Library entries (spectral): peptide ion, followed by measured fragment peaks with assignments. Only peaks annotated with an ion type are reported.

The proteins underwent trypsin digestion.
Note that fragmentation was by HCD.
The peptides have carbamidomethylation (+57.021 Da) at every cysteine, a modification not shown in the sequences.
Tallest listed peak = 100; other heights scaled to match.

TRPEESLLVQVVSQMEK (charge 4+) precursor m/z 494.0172
MZ:147.11, height:11, label:y1
MZ:173.13, height:9, label:SL-28 internal
MZ:183.11, height:6, label:SL-18 internal
MZ:185.17, height:12, label:LV-28 internal
MZ:199.11, height:6, label:PE-28 internal
MZ:199.18, height:6, label:LL-28 internal
MZ:200.14, height:8, label:VQ-28 internal
MZ:201.12, height:11, label:SL internal
MZ:213.16, height:11, label:LV internal
MZ:216.10, height:32, label:SQ internal
MZ:227.10, height:6, label:PE internal
MZ:227.18, height:6, label:LL internal
MZ:228.13, height:25, label:VQ internal
MZ:241.13, height:22, label:b2-17
MZ:261.09, height:5, label:ME internal
MZ:276.16, height:17, label:y2
MZ:297.16, height:5, label:VSQ-18 internal
MZ:307.15, height:4, label:b5(2+)
MZ:314.21, height:6, label:SLL internal
MZ:315.17, height:7, label:VSQ internal
MZ:327.20, height:5, label:VQV internal
MZ:341.22, height:14, label:LVQ internal
MZ:341.66, height:7, label:b6-18(2+)
MZ:347.14, height:10, label:SQM internal
MZ:350.67, height:9, label:b6(2+)
MZ:356.15, height:8, label:PEE internal
MZ:398.20, height:15, label:b7-18(2+)
MZ:407.20, height:34, label:y3
MZ:440.29, height:6, label:LVQV internal
MZ:456.26, height:6, label:a4
MZ:463.75, height:13, label:b8(2+)
MZ:465.74, height:10, label:y8-18(2+)
MZ:476.18, height:6, label:SQME internal
MZ:484.25, height:25, label:b4
MZ:513.29, height:7, label:b9(2+)
MZ:518.23, height:11, label:y4-17
MZ:535.26, height:10, label:y4
MZ:585.30, height:9, label:a5
MZ:613.29, height:28, label:b5
MZ:622.29, height:100, label:y5
MZ:672.33, height:13, label:a6
MZ:682.32, height:29, label:b6-18
MZ:700.33, height:43, label:b6
MZ:721.36, height:47, label:y6
MZ:785.41, height:19, label:a7
MZ:795.40, height:10, label:b7-18
MZ:813.41, height:80, label:b7
MZ:820.43, height:26, label:y7
MZ:898.50, height:10, label:a8
MZ:908.49, height:11, label:b8-18
MZ:926.49, height:64, label:b8
MZ:931.47, height:8, label:y8-17
MZ:948.48, height:7, label:y8
MZ:1025.56, height:19, label:b9
MZ:1153.63, height:14, label:b10
Conf.: near certain, 99%

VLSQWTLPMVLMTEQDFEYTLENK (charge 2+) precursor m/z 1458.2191
MZ:201.11, height:5, label:PM-28 internal
MZ:213.16, height:8, label:b2
MZ:216.10, height:11, label:SQ internal
MZ:229.10, height:7, label:PM internal
MZ:261.16, height:7, label:y2
MZ:315.14, height:6, label:QW internal
MZ:328.17, height:12, label:PMV internal
MZ:402.18, height:7, label:SQW internal
MZ:410.24, height:9, label:b4-18
MZ:441.25, height:11, label:LPMV internal
MZ:503.29, height:5, label:y4
MZ:604.33, height:15, label:y5
MZ:614.33, height:13, label:b5
MZ:697.37, height:14, label:b6-18
MZ:698.36, height:8, label:b6-17
MZ:715.38, height:12, label:b6
MZ:767.40, height:11, label:y6
MZ:810.45, height:13, label:b7-18
MZ:828.46, height:7, label:b7
MZ:896.43, height:8, label:y7
MZ:1043.50, height:17, label:y8
MZ:1158.53, height:10, label:y9
MZ:1415.63, height:8, label:y11
MZ:1516.68, height:18, label:y12
MZ:1647.72, height:17, label:y13
MZ:1760.79, height:23, label:y14
MZ:2087.98, height:69, label:y17
MZ:2088.97, height:100, label:y17 iso1
Conf.: near certain, 99%